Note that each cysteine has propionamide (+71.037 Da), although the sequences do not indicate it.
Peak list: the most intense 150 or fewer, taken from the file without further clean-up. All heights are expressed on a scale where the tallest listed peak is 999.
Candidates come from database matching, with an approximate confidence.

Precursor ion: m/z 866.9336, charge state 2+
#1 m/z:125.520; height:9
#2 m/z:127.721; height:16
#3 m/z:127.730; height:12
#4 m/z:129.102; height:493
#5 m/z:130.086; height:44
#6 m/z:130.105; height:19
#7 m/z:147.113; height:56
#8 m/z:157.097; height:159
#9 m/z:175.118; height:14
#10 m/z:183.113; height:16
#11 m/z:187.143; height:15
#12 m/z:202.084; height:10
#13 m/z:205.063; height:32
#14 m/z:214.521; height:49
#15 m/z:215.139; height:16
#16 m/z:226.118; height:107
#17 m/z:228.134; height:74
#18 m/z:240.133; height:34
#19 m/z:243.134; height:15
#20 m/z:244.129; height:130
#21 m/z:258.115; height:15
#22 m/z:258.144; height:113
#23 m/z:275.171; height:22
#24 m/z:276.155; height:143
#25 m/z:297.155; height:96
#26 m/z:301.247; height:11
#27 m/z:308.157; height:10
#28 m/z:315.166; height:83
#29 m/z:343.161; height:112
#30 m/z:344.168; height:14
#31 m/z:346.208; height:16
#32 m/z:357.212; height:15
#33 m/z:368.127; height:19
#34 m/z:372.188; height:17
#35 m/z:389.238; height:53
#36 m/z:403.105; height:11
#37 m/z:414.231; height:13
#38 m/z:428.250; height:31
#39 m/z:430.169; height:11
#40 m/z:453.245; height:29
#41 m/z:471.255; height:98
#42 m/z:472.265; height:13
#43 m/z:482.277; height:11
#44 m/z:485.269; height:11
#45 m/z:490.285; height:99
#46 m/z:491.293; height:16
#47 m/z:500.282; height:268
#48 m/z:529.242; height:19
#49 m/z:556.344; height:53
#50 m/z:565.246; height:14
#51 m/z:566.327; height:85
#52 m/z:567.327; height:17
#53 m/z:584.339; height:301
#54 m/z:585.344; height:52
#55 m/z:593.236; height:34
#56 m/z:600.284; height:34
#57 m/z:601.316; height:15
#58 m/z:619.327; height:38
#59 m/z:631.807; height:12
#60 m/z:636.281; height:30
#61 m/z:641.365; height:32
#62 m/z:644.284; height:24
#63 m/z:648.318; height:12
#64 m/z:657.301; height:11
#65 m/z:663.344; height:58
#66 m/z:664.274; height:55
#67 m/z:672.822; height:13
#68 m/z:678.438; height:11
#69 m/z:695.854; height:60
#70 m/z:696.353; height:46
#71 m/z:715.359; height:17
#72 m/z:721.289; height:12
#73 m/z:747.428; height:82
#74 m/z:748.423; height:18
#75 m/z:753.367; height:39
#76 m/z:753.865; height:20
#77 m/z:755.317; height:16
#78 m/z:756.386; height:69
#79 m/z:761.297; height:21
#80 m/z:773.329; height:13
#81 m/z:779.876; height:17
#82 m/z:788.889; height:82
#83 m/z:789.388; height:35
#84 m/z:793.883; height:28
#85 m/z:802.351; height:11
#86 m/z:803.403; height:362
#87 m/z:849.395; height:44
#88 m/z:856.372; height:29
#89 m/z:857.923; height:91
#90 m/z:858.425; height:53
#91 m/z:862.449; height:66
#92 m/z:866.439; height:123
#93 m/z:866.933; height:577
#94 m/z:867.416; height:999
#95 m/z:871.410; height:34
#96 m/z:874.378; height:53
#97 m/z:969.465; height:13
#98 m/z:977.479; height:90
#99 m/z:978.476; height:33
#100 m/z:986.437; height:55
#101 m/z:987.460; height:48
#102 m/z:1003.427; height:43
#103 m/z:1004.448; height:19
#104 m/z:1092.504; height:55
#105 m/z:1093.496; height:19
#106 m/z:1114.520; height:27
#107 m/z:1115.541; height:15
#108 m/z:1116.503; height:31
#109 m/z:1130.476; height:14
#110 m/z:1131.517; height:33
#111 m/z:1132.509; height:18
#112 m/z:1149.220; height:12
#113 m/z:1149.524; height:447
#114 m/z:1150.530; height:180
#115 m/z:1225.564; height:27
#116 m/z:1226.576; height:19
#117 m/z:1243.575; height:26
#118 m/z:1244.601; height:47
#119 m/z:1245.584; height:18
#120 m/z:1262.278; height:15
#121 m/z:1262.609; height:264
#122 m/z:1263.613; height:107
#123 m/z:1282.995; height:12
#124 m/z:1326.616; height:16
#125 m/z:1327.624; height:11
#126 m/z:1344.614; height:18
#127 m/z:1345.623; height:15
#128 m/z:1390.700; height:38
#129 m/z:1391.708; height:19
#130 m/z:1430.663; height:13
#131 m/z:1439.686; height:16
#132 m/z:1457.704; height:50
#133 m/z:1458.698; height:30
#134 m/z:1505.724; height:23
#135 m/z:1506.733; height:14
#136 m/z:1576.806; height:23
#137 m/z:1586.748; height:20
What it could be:
#1 GVADKIGDDDKETIEK, probability 99%
Intensity explained: 63%; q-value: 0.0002; Protein match: Uncharacterized protein (PANT1444_LOCUS8548, A0A7S0EII7); Observed mass: 1731.853 Da
Peak identities: 866.93 parent++, 129.10 a2, 1149.52 y10, 584.34 b6, 1262.61 y11, 1150.53 y10 M+1, 157.10 b2, 276.16 y2, 244.13 int. DK, 258.14 y2-H2O, 343.16 b4, 1263.61 y11 M+1, 490.29 y4, 471.26 b5, 857.92 parent-H2O++, 977.48 y8, 566.33 b6-H2O, 315.17 a4, 747.43 y6, 788.89 y14++, 228.13 b3, 756.39 b8, 862.45 y7, 695.85 y12++, 147.11 y1, 1092.50 y9, 986.44 b10, 556.34 a6, 858.43 parent-H2O++ M+1, 389.24 y3, 585.34 b6 M+1, 1457.70 b14, 1244.60 y11-H2O, 696.35 y12++ M+1, 130.09 y1-NH3, 753.37 y13++, 1390.70 y12, 619.33 y5, 789.39 y14++ M+1, 871.41 b9, 978.48 y8 M+1, 1131.52 y10-H2O, 641.37 b7, 428.25 int. ADKI, 1458.70 b14 M+1, 453.25 b5-H2O, 793.88 b15++, 1225.56 b12-H2O, 1243.58 b12, 1505.72 y13, 1586.75 b15, 753.87 y13++ M+1, 1391.71 y12 M+1, 130.11 a2 M+1, 1226.58 b12-H2O M+1, 1344.61 b13, 1245.58 y11-NH3, 567.33 b6-H2O M+1, 779.88 y14-H2O++, 1439.69 b14-H2O, 215.14 int. TI, 491.29 y4 M+1, 1326.62 b13-H2O, 1345.62 b13 M+1, 601.32 y5-H2O, 357.21 int. DKI, 243.13 int. IE, 187.14 int. TI-CO, 1506.73 y13 M+1, 414.23 int. VADK, 672.82 b13++, 631.81 y11++, 1327.62 b13-H2O M+1

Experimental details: Experimental condition: method: Q Exactive HF. Digestion was done with trypsin. Fragmentation mode: HCD.